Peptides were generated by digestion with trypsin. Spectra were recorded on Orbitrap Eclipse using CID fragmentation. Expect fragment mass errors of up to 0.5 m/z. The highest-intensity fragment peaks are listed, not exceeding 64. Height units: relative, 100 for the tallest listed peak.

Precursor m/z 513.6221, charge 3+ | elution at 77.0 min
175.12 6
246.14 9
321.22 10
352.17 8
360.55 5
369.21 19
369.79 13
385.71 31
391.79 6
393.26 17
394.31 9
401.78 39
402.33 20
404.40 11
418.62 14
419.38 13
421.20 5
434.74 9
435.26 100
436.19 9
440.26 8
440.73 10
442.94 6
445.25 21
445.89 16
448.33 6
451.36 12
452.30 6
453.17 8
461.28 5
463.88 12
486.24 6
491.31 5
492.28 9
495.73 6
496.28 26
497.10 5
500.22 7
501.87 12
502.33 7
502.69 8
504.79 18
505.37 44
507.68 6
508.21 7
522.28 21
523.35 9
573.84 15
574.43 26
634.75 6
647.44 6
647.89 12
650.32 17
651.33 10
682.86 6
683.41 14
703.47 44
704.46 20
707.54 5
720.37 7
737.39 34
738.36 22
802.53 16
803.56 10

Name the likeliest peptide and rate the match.
[TMTpro]-VIGEVSQEFAR
Estimated probability: 0.99
Alternatives: none found

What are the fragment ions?
175.12,y1
246.14,y2
393.26,y3
522.28,y4
650.32,y5
737.39,y6
369.21,y6^2
404.40,b1
574.43,b3
703.47,b4
802.53,b5
401.78,b5^2
445.25,b6^2
573.84,b8^2
647.44,b9^2
682.86,b10^2
720.37,y6-NH3
523.35,y4 13C
704.46,b4 13C
803.56,b5 13C